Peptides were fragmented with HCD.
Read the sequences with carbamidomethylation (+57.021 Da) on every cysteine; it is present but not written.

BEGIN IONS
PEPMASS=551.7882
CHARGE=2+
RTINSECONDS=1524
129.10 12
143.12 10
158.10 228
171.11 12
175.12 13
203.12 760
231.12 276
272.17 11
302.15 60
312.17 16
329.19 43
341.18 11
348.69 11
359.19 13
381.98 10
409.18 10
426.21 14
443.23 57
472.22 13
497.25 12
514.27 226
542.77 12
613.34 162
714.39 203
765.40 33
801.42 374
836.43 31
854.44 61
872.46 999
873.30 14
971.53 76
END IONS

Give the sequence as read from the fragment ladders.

The precursor at m/z 551.7882 with charge 2+ has a neutral mass of 1101.562 Da.

y series, read from the C-terminus, starting from water plus a proton (19.018):
y1 175.12: +156.10 = R
y2 272.17: +97.05 = P
y3 329.19: +57.02 = G
y4 443.23: +114.04 = N
y5 514.27: +71.04 = A
y6 613.34: +99.07 = V
y7 714.39: +101.05 = T
y8 801.42: +87.03 = S
y9 872.46: +71.04 = A
y10 971.53: +99.07 = V
Spacing between the final y ion and MH+: 131.04 = M

b fragments, read from the N-terminus, starting with one proton (1.007):
b2 231.12: +230.11 = a gap that fits M + V (order open)
b3 302.15: +71.03 = A

Sequence matched: MVASTVANGPR (theoretical mass 1101.560 Da).

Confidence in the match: 0.99
Fragment assignments: 143.12 internal VA-CO | 171.11 internal VA | 175.12 y1 | 203.12 a2 | 231.12 b2 | 272.17 y2 | 302.15 b3 | 312.17 y3-NH3 | 329.19 y3 | 348.69 y7-H2O++ | 359.19 internal VAST | 426.21 y4-NH3 | 443.23 y4 | 472.22 b5-H2O | 497.25 y5-NH3 | 514.27 y5 | 613.34 y6 | 714.39 y7 | 801.42 y8 | 854.44 y9-H2O | 872.46 y9 | 971.53 y10